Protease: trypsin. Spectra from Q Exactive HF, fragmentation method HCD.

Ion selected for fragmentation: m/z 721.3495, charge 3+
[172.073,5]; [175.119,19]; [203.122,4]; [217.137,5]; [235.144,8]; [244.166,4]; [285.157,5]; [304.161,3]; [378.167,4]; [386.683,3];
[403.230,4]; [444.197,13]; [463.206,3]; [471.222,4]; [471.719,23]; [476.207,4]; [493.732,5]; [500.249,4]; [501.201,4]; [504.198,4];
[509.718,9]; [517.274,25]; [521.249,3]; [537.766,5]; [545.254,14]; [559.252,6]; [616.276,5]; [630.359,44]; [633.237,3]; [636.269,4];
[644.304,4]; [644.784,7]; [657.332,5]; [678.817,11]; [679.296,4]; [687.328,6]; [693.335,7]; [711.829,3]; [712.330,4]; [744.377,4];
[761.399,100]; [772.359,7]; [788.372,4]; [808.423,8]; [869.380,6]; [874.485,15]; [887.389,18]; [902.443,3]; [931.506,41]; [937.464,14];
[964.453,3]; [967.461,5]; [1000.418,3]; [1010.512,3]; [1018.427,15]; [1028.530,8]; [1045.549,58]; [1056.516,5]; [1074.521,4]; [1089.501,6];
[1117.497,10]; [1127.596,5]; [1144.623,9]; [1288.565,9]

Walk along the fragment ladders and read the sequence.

The precursor at m/z 721.3495 with charge 3+ has a neutral mass of 2161.027 Da.

y ladder, read from the C-terminal end, beginning with water plus a proton (19.018):
y1 175.119: +156.101 = R
y2 304.161: +129.042 = E
y3 403.230: +99.069 = V
y4 517.274: +114.044 = N
y5 630.359: +113.085 = L/I
y6 761.399: +131.040 = M
y7 874.485: +113.086 = L/I
y8 931.506: +57.021 = G
y9 1045.549: +114.043 = N
y10 1144.623: +99.074 = V
The last y ion falls 1017.41 short of MH+, which corresponds to a gap of unknown composition

Beginning at a proton (1.007), read the b ions from the N-terminus:
b? 644.304: +643.297 = a gap of unknown composition
b? 772.359: +128.055 = Q
b? 887.389: +115.030 = D
b? 1018.427: +131.038 = M
b? 1117.497: +99.070 = V
b? 1288.565: +171.068 = a gap that may be G + N (this step gives no order)

Partial sequence: <gap 643.297>QDMVNGLMLNVER. Leu and Ile weigh the same, so both are written L.

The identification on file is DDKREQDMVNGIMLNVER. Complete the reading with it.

643.297 Da is DDKRE, whose residues add up to 643.293.
The whole peptide comes to 2161.026 Da, against 2161.027 measured.

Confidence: 99%
Peak labels:
y1	175.119
y2	304.161
y3	403.230
y4	517.274
y5	630.359
y6	761.399
y7	874.485
y8	931.506
y9	1045.549
y10	1144.623
y15²⁺	902.443
b5	644.304
b6	772.359
b6²⁺	386.683
b7	887.389
b7²⁺	444.197
b8	1018.427
b8²⁺	509.718
b9	1117.497
b9²⁺	559.252
b10²⁺	616.276
b11	1288.565
b11²⁺	644.784
y4-NH3	500.249
y6-NH3	744.377
y9-NH3	1028.530
y10-NH3	1127.596
y12-NH3²⁺	687.328
b6-NH3²⁺	378.167
b7-H2O	869.380
b8-H2O	1000.418
b8-NH3²⁺	501.201
b11-NH3²⁺	636.269
a9	1089.501
int. NG	172.073
int. NGI	285.157